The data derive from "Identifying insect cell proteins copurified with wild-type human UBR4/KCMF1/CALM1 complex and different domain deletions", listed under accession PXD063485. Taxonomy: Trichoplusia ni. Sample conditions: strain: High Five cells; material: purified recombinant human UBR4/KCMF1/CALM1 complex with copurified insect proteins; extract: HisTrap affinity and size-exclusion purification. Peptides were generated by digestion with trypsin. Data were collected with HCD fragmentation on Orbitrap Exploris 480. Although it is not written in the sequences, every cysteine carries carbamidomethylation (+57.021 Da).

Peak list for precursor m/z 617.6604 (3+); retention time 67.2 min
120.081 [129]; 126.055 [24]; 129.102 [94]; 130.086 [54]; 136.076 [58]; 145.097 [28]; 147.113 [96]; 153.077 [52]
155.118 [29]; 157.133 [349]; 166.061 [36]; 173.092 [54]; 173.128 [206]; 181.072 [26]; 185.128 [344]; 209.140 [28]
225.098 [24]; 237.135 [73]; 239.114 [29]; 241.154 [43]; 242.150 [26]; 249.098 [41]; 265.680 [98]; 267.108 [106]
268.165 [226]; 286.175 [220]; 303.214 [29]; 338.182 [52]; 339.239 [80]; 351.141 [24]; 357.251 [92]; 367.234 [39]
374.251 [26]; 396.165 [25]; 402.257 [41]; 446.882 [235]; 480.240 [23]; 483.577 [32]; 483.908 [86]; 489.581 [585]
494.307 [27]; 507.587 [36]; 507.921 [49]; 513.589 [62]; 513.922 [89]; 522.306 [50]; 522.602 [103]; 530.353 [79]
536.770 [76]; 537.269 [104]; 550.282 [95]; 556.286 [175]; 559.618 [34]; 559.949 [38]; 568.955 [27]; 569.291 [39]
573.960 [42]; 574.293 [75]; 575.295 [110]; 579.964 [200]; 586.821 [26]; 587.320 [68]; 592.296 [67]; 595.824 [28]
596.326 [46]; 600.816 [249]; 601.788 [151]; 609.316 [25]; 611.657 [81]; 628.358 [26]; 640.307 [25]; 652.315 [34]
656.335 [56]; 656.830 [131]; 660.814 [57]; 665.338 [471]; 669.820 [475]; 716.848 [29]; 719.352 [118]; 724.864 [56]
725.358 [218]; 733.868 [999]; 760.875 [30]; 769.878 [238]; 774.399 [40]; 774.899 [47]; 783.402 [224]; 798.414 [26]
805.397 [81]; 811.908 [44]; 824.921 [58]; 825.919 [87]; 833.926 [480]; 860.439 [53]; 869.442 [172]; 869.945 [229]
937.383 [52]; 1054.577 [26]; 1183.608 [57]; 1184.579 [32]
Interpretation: LATVHEFNFFDRARK
ID confidence: almost certain, 99%
Calculated monoisotopic mass: 1849.9588 Da
Bond coverage: 11 of 14
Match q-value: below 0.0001
Residues the ladder does not order: N8-D11
Identified fragments:
y1: 147.113
y2: 303.214
y3: 374.251
y4: 530.353
y4^2: 265.680
y9^2: 600.816
y10^2: 665.338
y11^2: 733.868
y12^2: 783.402
y12^3: 522.602
y13^2: 833.926
y13^3: 556.286
y14^2: 869.442
y14^3: 579.964
b2: 185.128
b3: 286.175
b5: 522.306
b7: 798.414
y1-H2O: 129.102
y1-NH3: 130.086
y5-NH3: 628.358
y9-NH3: 1183.608
y10-H2O^2: 656.335
y10-NH3^2: 656.830
y11-H2O^2: 724.864
y11-NH3^2: 725.358
y12-H2O^2: 774.399
y13-H2O^2: 824.921
y14-H2O^2: 860.439
b3-H2O: 268.165
b4-H2O: 367.234
b11-H2O^2: 652.315
a2: 157.133
a5: 494.307
parent-H2O^3: 611.657
int(AT-CO): 145.097
int(AT): 173.092
int(VH-CO): 209.140
int(VH): 237.135
int(HE-CO): 239.114
int(HE-H2O): 249.098
int(HE): 267.108
int(TVH): 338.182
imm F: 120.081
y12-H2O^2 M+1: 774.899
y14^2 M+1: 869.945